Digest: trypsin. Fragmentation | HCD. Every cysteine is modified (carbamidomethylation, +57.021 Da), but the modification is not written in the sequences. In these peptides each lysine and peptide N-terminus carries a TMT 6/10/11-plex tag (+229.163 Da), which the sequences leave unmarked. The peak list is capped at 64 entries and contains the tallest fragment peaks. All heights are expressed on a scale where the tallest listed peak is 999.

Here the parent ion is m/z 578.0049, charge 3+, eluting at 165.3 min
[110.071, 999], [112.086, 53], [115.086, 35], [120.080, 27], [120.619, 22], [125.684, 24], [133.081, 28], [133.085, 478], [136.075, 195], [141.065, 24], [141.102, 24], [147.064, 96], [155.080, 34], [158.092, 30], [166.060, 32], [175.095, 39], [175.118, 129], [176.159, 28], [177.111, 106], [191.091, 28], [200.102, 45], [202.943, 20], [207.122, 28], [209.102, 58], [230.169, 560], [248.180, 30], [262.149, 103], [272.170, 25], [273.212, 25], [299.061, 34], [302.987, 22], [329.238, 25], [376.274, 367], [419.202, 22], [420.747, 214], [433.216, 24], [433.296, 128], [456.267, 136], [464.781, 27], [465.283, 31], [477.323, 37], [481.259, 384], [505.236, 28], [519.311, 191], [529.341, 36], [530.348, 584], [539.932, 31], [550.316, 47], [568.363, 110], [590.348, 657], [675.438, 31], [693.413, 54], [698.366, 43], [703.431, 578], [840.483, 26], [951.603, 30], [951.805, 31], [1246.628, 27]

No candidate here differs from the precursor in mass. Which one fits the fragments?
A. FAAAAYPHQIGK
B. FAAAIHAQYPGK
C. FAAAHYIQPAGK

Candidate B. The b and y ion matches total 4 for A, 10 for B and 4 for C.

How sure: 0.99
Ion assignments:
  376.27 y1
  433.30 y2
  530.35 y3
  693.41 y4
  519.31 b3
  590.35 b4
  703.43 b5
  840.48 b6
  420.75 b6^2
  456.27 b7^2
  675.44 a5
  155.08 int(PG)
  200.10 int(AQ)
  209.10 int(HA)
  110.07 imm(H)
  120.08 imm(F)
  136.08 imm(Y)
  230.17 intact tag